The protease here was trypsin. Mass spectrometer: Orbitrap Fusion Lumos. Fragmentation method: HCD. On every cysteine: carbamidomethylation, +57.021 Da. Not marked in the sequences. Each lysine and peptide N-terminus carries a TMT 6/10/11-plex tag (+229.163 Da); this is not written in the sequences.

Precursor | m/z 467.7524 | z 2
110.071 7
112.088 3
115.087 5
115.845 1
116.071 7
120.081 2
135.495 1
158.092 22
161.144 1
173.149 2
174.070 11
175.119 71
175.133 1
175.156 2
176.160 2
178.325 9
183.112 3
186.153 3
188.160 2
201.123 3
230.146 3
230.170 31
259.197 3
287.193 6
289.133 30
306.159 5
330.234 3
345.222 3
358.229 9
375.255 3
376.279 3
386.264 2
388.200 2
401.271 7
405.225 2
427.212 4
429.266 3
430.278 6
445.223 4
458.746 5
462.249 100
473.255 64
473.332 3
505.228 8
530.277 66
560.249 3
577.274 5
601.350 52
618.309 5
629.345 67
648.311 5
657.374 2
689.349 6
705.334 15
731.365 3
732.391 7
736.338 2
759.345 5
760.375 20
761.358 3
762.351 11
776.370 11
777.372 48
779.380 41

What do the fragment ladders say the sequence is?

Precursor neutral mass is 933.490 Da (m/z 467.7524, charge state 2+).

y ladder, starting at 19.018 for water plus a proton, read from the C-terminus:
y1 175.119: +156.101 = R
y2 306.159: +131.040 = M
y3 405.225: +99.066 = V
y4 462.249: +57.024 = G
y5 577.274: +115.025 = D
y6 648.311: +71.037 = A
MH+ exceeds the last y ion by 286.19, corresponding to G with the terminal +229.16

The b series goes from the N-terminus, and its starting value is a proton (1.007):
b1 287.193: +286.186 = G with the terminal +229.16
b2 358.229: +71.036 = A
b3 473.255: +115.026 = D
b4 530.277: +57.022 = G
b5 629.345: +99.068 = V
The last b ion falls 287.14 short of MH+ minus water, which corresponds to maybe M + R, or T + W; order not shown

The match is the peptide GADGVMR. Its calculated mass is 933.490 Da.

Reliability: 99%
Labelled peaks: y1 (175.119), y2 (306.159), y3 (405.225), y4 (462.249), y5 (577.274), y6 (648.311), b1 (287.193), b2 (358.229), b3 (473.255), b4 (530.277), b5 (629.345), y1-17 (158.092), y2-17 (289.133), y3-17 (388.200), y4-17 (445.223), y5-17 (560.249), a1 (259.197), a2 (330.234), a5 (601.350), parent-18(2+) (458.746), Imm-R-17 (112.088), whole tag (230.170)